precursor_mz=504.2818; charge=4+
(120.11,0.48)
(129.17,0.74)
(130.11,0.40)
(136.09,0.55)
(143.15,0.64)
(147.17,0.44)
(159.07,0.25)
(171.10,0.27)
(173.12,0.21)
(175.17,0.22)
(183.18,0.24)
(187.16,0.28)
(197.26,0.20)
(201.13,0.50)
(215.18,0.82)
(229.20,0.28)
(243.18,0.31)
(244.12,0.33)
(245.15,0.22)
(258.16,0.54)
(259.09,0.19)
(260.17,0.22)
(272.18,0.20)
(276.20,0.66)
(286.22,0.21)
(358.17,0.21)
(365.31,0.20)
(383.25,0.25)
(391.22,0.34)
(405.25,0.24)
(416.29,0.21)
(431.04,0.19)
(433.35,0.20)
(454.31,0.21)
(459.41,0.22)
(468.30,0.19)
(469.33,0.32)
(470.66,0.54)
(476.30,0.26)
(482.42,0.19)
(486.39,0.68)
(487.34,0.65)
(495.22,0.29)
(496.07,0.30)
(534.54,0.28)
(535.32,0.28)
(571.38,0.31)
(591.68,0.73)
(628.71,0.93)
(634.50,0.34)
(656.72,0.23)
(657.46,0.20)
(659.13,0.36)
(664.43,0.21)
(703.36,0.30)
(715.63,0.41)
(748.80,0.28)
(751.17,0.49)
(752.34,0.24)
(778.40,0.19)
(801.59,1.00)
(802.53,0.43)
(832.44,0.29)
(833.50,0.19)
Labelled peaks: 129.17 y1-H2O, 147.17 y1, 215.18 a2, 243.18 b2, 272.18 a3, 276.20 y2, 391.22 y3, 535.32 b10(2+), 591.68 y16(3+) or b11(2+), 634.50 y17(3+), 656.72 b12(2+), 659.13 y11(2+), 703.36 y6, 715.63 y12(2+), 751.17 y13(2+), 801.59 y14(2+), 832.44 y7, 833.50 y7 iso1
Peptide: LEGITALKDKLEAQLDEK
Confidence in the match: 99%
Could also be: none close
Mods: none
Molecular formula: C88H152N22O31
Calculated mass: 2013.0994 Da
Species: Exaiptasia diaphana
Neutral mass: 2013.098 Da
Residues the ladder does not order: G3-I4, K8-K10, A13-L15

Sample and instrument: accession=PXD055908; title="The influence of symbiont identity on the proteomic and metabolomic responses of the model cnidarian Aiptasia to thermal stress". Sample organism: Exaiptasia diaphana. Sample details: material: host tissue fraction (symbionts removed). For digestion, trypsin was used. The spectra come from Orbitrap Fusion Lumos, and fragmentation was by HCD. The fragment scans are low resolution (about ±0.5 m/z).